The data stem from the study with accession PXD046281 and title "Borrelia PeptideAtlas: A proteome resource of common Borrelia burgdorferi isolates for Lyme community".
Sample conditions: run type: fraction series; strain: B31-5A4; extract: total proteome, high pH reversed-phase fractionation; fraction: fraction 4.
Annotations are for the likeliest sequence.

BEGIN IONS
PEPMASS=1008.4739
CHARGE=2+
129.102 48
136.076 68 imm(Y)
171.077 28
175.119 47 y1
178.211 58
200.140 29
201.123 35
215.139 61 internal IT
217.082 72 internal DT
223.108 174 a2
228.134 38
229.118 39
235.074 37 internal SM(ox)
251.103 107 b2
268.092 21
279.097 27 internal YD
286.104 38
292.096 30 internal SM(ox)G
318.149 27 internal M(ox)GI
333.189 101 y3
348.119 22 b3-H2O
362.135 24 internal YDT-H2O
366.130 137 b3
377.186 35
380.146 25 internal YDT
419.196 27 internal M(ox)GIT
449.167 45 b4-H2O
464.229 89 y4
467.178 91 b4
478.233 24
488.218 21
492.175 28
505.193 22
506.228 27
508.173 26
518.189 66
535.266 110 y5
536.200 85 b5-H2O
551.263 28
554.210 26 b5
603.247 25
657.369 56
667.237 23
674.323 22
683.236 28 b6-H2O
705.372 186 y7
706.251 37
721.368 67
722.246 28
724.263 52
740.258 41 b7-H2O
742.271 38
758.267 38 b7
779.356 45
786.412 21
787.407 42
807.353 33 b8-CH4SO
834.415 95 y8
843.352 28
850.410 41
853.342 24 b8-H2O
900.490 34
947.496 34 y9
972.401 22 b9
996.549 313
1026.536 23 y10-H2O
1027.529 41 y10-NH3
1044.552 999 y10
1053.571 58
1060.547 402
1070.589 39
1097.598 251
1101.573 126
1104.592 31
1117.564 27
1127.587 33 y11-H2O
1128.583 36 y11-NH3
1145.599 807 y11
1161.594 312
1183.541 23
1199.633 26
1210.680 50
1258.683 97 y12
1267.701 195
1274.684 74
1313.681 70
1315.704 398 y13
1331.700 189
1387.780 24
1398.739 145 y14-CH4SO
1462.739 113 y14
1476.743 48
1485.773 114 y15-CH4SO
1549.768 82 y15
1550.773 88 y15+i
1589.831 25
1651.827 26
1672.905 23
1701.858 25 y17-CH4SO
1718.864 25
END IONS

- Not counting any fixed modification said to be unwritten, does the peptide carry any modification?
  Yes, record oxidation on M6.

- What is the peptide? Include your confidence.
  SYDTSM(ox)GITPLEGLAMGTR
Probability: 99%

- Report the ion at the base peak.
  m/z 1044.552, ion y10, the last 10 residues (PLEGLAMGTR), charge 1+.

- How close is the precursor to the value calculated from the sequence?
  A theoretical m/z of 1008.4743 puts the error at -0.4 ppm.

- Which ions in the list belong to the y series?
  y1, y3, y4, y5, y7, y8, y9, y10, y11, y12, y13, y14 and y15.

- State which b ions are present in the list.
  b2, b3, b4, b5, b7 and b9.